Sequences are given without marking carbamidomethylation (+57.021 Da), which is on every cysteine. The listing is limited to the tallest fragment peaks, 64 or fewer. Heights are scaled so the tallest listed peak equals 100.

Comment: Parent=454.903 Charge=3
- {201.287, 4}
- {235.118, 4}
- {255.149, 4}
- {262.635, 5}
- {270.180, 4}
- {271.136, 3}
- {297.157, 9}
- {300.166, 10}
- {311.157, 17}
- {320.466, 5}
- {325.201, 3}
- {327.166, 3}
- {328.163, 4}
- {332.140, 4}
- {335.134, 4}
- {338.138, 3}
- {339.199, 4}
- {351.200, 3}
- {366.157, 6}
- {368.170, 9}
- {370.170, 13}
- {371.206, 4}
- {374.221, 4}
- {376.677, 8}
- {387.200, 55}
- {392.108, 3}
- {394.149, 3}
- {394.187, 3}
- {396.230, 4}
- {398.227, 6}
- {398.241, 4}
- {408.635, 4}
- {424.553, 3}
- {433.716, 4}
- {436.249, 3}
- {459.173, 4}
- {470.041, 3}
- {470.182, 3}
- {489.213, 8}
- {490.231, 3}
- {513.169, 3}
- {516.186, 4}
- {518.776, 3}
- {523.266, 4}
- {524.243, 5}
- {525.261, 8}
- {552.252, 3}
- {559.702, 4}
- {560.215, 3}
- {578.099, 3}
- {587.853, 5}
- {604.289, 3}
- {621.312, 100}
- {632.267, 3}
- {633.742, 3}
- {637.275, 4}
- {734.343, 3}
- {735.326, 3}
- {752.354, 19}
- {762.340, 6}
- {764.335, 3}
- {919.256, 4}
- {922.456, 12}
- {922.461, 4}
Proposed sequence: GGNVLGLMPHPDR
ID confidence: 0.99
Monoisotopic mass: 1361.6874 Da
Explained intensity: 58%
Protein match: Phosphoribosylformylglycinamidine synthase subunit PurQ (purQ, Q9A5F3)
Observed mass: 1361.687 Da
Residues the ladder does not order: G1-V4, G6-L7, P11-R13
Ion assignments: 387.200 = y3 | 262.635 = y4++ | 621.312 = y5 | 311.157 = y5++ | 752.354 = y6 | 376.677 = y6++ | 922.456 = y8 | 328.163 = b4 | 370.170 = y3-NH3 | 604.289 = y5-NH3 | 734.343 = y6-H2O | 735.326 = y6-NH3 | 368.170 = y6-NH3++ | 300.166 = a4 | 235.118 = int(PH) | 270.180 = int(VLG)

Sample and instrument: Taxonomy: Caulobacter vibrioides NA1000. The sample: strain: NA1000; material: whole cells. Cleavage enzyme: trypsin. MS/MS acquired on timsTOF Pro.